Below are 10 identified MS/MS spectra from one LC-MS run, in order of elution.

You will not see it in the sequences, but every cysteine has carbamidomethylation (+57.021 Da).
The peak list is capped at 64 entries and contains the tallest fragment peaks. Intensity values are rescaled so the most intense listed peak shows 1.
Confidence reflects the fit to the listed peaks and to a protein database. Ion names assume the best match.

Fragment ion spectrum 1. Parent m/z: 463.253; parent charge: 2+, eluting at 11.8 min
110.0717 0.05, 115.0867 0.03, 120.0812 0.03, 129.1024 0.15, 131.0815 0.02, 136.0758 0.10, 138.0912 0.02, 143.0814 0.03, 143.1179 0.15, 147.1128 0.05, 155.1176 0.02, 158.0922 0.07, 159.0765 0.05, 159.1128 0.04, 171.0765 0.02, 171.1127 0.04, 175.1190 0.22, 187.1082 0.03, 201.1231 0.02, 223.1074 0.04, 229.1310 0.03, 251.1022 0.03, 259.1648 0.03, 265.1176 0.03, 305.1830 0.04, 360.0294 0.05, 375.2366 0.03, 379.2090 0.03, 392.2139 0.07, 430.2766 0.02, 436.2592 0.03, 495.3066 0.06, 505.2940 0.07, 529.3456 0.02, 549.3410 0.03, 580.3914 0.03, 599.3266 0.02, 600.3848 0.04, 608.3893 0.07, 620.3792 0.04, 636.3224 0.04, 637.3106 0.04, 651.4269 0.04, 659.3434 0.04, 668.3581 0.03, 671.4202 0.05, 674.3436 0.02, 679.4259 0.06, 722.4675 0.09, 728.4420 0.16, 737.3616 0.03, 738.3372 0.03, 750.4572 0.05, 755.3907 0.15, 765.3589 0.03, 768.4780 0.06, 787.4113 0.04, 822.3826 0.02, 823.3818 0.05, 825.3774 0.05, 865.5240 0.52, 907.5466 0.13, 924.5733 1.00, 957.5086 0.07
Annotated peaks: y_1-H2O (129.1024), Imm-Y (136.0758), a_2 (143.1179), y_1 (147.1128), b_2 (171.1127), y_2-NH3 (201.1231), y_3 (305.1830), y_4 (392.2139), y_5 (505.2940), y_6 (668.3581), y_7 (755.3907)
Interpretation: AVSYISSAK (prob. 90%)

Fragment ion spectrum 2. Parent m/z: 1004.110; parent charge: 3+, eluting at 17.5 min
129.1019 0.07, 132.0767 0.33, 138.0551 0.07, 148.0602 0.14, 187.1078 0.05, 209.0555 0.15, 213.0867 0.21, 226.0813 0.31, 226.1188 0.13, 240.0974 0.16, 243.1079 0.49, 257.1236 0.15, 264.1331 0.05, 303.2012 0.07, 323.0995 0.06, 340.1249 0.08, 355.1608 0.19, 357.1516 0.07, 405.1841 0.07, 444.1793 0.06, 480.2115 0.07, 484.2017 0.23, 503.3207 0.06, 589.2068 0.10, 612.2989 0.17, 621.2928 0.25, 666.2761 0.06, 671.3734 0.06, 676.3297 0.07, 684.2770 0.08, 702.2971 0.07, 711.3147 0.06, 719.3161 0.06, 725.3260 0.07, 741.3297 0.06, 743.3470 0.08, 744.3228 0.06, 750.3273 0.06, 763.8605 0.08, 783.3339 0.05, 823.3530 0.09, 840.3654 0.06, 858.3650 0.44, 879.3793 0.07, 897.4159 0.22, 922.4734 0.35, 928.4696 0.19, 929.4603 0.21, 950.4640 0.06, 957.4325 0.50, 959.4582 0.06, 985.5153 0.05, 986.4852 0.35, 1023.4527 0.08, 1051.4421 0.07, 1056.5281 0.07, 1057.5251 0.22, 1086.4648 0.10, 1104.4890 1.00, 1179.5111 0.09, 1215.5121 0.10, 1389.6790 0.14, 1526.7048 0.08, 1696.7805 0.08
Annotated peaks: y_1 (148.0602), b_2-NH3 (226.0813), b_2 (243.1079), b_3-NH3 (340.1249), int(PQE) (355.1608), b_3 (357.1516), b_4 (444.1793), int(PQEE) (484.2017), int(PQEEK) (612.2989), y_5 (621.2928), y_6 (750.3273), y_7 (879.3793), a_10 (1023.4527), b_10 (1051.4421), y_9-H2O (1086.4648), y_9 (1104.4890), b_11 (1179.5111), y_10-NH3 (1215.5121)
Interpretation: NQNSQGDGHIQTNQQQQPQEEKMDVE (prob. 90%)

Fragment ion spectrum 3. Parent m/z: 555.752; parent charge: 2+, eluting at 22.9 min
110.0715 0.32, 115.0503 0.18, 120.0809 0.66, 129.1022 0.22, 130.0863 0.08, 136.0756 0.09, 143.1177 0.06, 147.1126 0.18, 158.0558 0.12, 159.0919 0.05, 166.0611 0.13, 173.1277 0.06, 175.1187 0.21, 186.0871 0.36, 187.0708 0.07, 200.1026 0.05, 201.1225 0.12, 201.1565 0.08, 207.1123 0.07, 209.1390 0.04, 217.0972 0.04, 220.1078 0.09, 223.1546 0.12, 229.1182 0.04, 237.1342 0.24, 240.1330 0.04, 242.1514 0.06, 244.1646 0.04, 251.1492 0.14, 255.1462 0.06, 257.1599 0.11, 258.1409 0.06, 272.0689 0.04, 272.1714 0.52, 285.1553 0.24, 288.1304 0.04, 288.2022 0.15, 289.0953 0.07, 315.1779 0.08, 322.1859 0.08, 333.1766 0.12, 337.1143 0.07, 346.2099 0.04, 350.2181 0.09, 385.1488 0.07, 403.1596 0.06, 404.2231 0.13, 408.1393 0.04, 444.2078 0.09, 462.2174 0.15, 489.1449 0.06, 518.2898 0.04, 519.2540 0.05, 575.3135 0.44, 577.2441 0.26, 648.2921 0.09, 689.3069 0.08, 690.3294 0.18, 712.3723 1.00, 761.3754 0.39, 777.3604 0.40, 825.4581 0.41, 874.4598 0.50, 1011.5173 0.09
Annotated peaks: Imm-F (120.0809), y_1-H2O (129.1022), y_1-NH3 (130.0863), y_1 (147.1126), b_2 (187.0708), y_2-H2O (258.1409), y_3 (333.1766), b_4-H2O (403.1596), y_4-H2O (444.2078), y_4 (462.2174), y_5 (577.2441), y_6 (690.3294), y_7 (777.3604)
Interpretation: EGFSLDEGEK (prob. 99%)

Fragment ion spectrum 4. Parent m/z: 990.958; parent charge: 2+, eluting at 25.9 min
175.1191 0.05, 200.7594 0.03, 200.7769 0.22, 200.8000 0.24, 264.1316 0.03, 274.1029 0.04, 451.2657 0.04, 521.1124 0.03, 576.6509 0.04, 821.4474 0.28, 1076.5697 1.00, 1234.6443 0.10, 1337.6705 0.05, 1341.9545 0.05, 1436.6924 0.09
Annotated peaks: y_1 (175.1191), int(SGE) (274.1029), y_3 (451.2657), y_7 (821.4474), y_10 (1076.5697), y_12 (1234.6443), y_14 (1436.6924)
Interpretation: AASGEESDGTPGTPSSVYLR (prob. 90%)

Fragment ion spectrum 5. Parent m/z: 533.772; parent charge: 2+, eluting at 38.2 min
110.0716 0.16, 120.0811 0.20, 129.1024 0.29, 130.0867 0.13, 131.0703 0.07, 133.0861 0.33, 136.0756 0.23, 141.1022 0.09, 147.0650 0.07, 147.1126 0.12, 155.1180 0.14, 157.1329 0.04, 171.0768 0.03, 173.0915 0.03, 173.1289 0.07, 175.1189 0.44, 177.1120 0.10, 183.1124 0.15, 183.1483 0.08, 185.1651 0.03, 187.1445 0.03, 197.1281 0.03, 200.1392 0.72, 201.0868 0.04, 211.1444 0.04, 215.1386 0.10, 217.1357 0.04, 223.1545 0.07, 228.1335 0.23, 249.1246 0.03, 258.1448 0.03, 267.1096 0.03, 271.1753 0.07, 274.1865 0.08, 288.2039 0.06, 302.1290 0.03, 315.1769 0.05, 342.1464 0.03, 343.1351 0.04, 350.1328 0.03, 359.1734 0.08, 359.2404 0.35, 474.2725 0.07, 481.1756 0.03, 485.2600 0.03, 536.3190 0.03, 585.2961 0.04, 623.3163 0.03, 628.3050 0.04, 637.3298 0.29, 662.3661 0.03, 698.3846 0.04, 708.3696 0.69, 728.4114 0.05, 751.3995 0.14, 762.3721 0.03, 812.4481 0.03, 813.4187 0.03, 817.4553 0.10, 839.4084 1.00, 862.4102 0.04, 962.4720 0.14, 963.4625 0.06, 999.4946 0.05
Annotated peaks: Imm-Y (136.0756), y_1 (175.1189), a_2 (200.1392), b_2 (228.1335), b_3-NH3 (342.1464), int(AYD) (350.1328), b_3 (359.1734), y_3 (359.2404), y_4 (474.2725), int(MAYD) (481.1756), y_5 (637.3298), y_6 (708.3696), y_7 (839.4084)
Interpretation: NLMAYDLAR (prob. 95%)

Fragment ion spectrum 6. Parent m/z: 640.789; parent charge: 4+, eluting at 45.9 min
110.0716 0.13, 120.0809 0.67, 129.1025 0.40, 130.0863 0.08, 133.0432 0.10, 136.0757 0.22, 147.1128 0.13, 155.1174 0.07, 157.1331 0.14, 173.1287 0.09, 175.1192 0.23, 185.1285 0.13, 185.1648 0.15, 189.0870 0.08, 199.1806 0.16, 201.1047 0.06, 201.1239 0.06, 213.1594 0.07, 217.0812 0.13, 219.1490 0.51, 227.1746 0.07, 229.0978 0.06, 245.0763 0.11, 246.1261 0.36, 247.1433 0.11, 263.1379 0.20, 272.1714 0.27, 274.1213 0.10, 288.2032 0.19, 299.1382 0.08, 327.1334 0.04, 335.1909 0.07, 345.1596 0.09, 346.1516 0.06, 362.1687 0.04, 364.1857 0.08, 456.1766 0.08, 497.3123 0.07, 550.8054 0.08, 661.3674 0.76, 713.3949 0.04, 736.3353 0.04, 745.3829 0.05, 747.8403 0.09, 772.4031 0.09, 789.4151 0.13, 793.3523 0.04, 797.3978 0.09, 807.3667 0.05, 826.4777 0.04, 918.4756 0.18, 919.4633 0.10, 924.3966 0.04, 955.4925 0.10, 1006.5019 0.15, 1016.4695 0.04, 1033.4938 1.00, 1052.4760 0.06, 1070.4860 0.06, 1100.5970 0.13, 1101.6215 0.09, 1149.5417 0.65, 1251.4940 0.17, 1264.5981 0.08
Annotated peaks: Imm-H (110.0716), y_1-H2O (129.1025), y_1-NH3 (130.0863), a_1 (133.0432), y_1 (147.1128), a_2 (246.1261), b_2 (274.1213), y_3 (335.1909), b_3 (345.1596), y_7 (793.3523), y_8 (924.3966), y_11 (1251.4940)
Interpretation: CLALATADHPMKPDDMDLDDSTK (prob. 90%)

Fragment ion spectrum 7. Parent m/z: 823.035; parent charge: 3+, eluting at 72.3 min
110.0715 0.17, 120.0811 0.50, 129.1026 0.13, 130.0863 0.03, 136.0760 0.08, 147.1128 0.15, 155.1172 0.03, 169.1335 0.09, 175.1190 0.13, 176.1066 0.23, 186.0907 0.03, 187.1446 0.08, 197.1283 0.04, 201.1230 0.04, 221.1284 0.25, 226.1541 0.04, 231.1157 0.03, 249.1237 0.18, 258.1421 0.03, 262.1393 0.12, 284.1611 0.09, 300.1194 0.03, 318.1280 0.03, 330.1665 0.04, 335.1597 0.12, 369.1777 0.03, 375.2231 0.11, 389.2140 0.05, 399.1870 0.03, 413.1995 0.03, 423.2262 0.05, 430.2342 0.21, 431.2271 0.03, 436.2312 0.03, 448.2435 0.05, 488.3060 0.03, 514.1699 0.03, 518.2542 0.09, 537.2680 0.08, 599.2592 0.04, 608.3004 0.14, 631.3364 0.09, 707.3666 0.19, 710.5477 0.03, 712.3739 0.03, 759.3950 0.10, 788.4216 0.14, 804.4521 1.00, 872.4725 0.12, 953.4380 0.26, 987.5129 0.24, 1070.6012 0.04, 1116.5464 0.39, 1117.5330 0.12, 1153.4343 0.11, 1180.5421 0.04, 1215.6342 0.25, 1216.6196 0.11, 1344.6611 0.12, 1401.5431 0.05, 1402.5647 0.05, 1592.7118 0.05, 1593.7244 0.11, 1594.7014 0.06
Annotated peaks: Imm-H (110.0715), Imm-F (120.0811), y_1-H2O (129.1026), y_1-NH3 (130.0863), y_1 (147.1128), a_2 (221.1284), b_2-H2O (231.1157), b_2 (249.1237), y_2-H2O (258.1421), int(TID) (330.1665), y_3 (423.2262), int(DCTH) (514.1699), y_4 (537.2680), y_5 (608.3004), y_6 (707.3666), y_8 (953.4380), y_14 (1592.7118)
Interpretation: FTIDCTHPAEDNIMDVANFEK (prob. 90%)

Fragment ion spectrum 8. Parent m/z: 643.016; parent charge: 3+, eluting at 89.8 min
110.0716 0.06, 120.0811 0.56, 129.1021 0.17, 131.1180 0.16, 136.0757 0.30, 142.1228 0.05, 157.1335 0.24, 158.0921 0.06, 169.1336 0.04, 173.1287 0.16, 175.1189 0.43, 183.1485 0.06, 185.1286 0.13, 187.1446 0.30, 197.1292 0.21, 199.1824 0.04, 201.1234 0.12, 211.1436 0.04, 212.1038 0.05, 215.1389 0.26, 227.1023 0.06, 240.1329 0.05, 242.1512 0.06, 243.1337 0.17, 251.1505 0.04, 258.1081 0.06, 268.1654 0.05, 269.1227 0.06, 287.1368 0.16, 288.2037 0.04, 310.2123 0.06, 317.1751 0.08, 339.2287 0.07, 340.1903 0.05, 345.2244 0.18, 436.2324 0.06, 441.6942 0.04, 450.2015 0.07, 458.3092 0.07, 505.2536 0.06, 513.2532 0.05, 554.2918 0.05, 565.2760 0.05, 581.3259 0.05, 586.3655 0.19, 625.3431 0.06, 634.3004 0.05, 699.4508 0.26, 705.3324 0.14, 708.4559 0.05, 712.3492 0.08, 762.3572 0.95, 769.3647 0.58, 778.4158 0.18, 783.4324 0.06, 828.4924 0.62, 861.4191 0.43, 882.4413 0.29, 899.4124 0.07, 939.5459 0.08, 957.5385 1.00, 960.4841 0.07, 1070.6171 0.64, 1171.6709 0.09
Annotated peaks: a_2 (157.1335), y_1-NH3 (158.0921), y_1 (175.1189), b_2 (185.1286), int(AAV) (242.1512), int(GAE) (258.1081), b_3-H2O (268.1654), y_4 (505.2536), int(PELAAV) (581.3259), y_5 (634.3004), y_6 (705.3324), y_7 (762.3572), y_8 (861.4191), y_9 (960.4841)
Interpretation: AITLSPELAAVVGAEQMAR (prob. 90%)

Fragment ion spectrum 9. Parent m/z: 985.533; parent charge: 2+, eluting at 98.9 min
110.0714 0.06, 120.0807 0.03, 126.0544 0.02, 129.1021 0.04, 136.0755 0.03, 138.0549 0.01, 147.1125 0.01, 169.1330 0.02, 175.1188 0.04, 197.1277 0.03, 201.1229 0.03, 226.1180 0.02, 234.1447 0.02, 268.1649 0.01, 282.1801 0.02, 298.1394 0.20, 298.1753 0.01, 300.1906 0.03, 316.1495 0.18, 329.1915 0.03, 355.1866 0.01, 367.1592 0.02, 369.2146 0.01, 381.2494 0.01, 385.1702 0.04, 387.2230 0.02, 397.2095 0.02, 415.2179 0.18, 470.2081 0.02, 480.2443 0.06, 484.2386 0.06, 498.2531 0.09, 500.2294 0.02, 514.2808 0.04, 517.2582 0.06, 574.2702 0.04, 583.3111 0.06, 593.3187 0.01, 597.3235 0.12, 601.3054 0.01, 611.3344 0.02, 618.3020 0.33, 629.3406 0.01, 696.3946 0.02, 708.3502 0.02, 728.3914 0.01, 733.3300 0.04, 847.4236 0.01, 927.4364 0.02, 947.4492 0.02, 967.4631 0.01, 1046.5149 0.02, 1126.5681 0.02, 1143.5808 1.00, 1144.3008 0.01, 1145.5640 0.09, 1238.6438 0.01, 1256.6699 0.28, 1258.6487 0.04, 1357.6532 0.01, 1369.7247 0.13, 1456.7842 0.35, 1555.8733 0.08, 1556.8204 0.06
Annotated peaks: int(PV-CO) (169.1330), y_1 (175.1188), int(PV) (197.1277), int(SL) (201.1229), int(SLV-H2O) (282.1801), b_3-H2O (298.1394), int(PVT) (298.1753), int(SLV) (300.1906), b_3 (316.1495), a_4 (387.2230), b_4-H2O (397.2095), b_4 (415.2179), y_4-NH3 (500.2294), b_5 (514.2808), y_4 (517.2582), b_6-H2O (583.3111), y_5 (618.3020), b_7-H2O (696.3946), y_6 (733.3300), y_8 (947.4492), y_9 (1046.5149), y_10-NH3 (1126.5681), y_10 (1143.5808), y_11-H2O (1238.6438), y_11 (1256.6699), y_12 (1369.7247), y_13 (1456.7842), y_14 (1555.8733)
Interpretation: DSLVVSILPVTLDTPMNR (prob. 99%)

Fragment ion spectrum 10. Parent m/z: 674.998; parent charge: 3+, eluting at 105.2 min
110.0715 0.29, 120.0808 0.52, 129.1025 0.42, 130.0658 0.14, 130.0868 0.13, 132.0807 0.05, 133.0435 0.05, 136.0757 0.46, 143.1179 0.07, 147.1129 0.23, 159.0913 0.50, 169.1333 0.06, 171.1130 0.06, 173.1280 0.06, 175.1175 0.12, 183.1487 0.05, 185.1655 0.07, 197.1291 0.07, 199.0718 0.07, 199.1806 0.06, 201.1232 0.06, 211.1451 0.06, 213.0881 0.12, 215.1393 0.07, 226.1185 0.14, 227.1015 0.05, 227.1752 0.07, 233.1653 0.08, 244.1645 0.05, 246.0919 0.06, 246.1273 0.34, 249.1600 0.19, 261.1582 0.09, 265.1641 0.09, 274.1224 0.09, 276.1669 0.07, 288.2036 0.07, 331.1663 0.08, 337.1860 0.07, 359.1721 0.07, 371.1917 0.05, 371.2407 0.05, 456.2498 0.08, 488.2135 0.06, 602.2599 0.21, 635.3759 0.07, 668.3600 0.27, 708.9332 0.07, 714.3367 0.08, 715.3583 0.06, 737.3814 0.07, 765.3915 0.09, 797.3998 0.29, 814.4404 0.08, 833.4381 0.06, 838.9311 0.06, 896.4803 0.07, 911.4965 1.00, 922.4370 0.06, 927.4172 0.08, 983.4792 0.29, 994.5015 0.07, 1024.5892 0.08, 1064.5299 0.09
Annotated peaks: Imm-F (120.0808), y_1-H2O (129.1025), y_1-NH3 (130.0868), Imm-Y (136.0757), y_1 (147.1129), Imm-W (159.0913), b_2 (213.0881), int(PAG) (226.1185), int(FNP) (359.1721), b_5 (488.2135), b_6 (602.2599), y_6 (668.3600), y_7 (797.3998), b_9 (927.4172), y_8 (983.4792)
Interpretation: DPAGFNPDLIWEASSYLK (prob. 90%)

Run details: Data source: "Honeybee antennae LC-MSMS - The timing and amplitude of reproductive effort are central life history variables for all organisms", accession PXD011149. Sample source (organism): Apis mellifera. The study asks why honey bees selected for royal jelly production raise far more queens, focusing on sensory differences in nurse bees. Antennal proteomes of nurse bees from unselected Italian bees and royal jelly bees (3 colonies each) were compared by label-free quantification. Digestion of the proteins employed trypsin. Instrument used: Q Exactive.